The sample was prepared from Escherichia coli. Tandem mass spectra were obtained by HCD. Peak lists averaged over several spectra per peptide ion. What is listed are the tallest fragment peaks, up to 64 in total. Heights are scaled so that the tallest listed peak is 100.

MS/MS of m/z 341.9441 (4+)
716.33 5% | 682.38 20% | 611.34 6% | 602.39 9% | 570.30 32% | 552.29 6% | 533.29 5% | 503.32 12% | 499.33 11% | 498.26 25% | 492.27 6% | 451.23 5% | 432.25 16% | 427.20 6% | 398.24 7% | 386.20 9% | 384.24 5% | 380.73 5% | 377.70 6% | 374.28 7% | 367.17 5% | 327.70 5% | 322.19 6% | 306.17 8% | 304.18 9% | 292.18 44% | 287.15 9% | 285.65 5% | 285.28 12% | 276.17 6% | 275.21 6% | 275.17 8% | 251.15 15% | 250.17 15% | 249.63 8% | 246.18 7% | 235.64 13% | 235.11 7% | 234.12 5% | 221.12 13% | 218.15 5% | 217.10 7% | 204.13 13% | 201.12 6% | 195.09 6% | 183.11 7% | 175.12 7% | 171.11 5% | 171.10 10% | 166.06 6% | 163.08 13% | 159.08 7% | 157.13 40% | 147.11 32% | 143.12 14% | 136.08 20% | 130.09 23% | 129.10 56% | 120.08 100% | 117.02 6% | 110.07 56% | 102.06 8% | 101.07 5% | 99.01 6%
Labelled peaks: Imm-H (110.07) | Imm-F (120.08) | y1-H2O (129.10) | y1-NH3 (130.09) | internal GI-CO (143.12) | y1 (147.11) | internal GT (159.08) | y3 2+ (171.10) | internal GI (171.11) | internal HG (195.09) | y2 (204.13) | b3 2+ (221.12) | b4 2+ (249.63) | y6 2+ (285.65) | b2-NH3 (287.15) | b2 (304.18) | b5 2+ (306.17) | internal AGTH (367.17) | b7 2+ (398.24) | b4 (498.26) | y6-H2O (552.29) | y6 (570.30) | b5 (611.34) | b6 (682.38)
Potential peptides:
* FRHGIAIAGTHGK [0.99]
Matched intensity: 55%
Backbone bonds with an ion: 9 of 12
Order not shown by the fragments: F1-R2, A8-T10